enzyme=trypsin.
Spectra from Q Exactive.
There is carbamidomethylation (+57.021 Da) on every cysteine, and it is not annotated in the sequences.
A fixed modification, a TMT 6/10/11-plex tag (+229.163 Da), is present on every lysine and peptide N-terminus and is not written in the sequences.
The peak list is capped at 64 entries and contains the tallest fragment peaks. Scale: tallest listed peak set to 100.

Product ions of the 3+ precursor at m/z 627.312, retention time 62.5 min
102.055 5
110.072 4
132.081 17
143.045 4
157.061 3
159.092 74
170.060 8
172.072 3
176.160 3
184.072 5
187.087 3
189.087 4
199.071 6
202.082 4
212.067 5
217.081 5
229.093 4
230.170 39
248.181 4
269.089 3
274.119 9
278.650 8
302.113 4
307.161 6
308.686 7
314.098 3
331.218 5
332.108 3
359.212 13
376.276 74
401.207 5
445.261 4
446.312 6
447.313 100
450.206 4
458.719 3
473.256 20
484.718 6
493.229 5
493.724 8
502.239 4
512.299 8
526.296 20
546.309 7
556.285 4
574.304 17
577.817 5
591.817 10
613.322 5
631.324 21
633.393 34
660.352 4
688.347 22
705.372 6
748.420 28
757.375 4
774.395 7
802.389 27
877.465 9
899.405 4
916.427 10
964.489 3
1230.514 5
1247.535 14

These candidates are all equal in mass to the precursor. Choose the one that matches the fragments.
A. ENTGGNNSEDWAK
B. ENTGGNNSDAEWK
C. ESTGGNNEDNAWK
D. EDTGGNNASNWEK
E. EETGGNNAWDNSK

Option A. Ion matches (b and y): 14 for A, 10 for B, 4 for C, 2 for D and 2 for E.

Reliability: 0.99
Peak annotations: immonium E at 102.06, immonium W at 159.09, GN internal at 172.07, NS-H2O internal at 184.07, SE-CO internal at 189.09, SE-H2O internal at 199.07, NS internal at 202.08, SE internal at 217.08, NN internal at 229.09, whole tag at 230.17, DW-CO internal at 274.12, DW internal at 302.11, y3-NH3++ at 308.69, SED-H2O internal at 314.10, a1 at 331.22, SED internal at 332.11, b1 at 359.21, y1 at 376.28, a2 at 445.26, y2 at 447.31, b2 at 473.26, a3 at 546.31, b3 at 574.30, b4 at 631.32, y3 at 633.39, a5 at 660.35, b5 at 688.35, y4 at 748.42, a6 at 774.40, b6 at 802.39, y5 at 877.47, b7-NH3 at 899.41, b7 at 916.43, y6 at 964.49, b10-NH3 at 1230.51, b10 at 1247.54